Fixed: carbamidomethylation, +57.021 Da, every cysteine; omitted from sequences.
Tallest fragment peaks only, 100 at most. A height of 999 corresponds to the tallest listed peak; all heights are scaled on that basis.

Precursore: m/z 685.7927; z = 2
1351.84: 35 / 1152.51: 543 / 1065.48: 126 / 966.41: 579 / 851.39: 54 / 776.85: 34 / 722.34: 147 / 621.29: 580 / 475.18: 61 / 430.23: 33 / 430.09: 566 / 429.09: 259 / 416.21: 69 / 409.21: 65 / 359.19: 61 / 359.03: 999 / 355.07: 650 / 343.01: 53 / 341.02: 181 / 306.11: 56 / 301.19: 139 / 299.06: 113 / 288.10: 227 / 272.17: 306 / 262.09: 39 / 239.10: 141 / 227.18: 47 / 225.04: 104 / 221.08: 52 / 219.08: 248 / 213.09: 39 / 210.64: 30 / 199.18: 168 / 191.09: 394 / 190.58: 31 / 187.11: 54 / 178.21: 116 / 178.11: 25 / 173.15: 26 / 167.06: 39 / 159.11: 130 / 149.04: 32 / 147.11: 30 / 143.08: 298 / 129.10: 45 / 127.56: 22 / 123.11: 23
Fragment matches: y5 = 621.29 | y8 = 966.41 | y10 = 1152.51 | a2 = 191.09 | b2 = 219.08 | b3-H2O = 288.10 | y6 = 722.34 | y9 = 1065.48 | y3 = 409.21 | PDFD internal = 475.18 | b3 = 306.11 | y1-H2O = 129.10 | y1 = 147.11
ID: SMSVDETPDFDK
ID confidence: 0.99
Could also be: -
Modifications: none
Formula: C57H87N13O24S
Monoisotopic mass: 1369.5708 Da
Precursor mass error: +0.1 ppm
Explained intensity: 38%
Backbone bonds with an ion: 7 of 11
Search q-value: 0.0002
Residues the ladder does not order: S1-M2, D5-E6, P8-D9, F10-D11

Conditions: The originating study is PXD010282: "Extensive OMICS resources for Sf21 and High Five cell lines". Organisms in this study: Spodoptera frugiperda and Trichoplusia ni. Conditions of this sample: strain: High Five; material: cells; extract: tryptic peptides, high pH reversed-phase prefractionated; method: MaxQuant Andromeda peak list, HCD FTMS. Digestion of the proteins employed trypsin. Processing: isotope clusters collapsed and converted to charge 1; other peaks left as measured.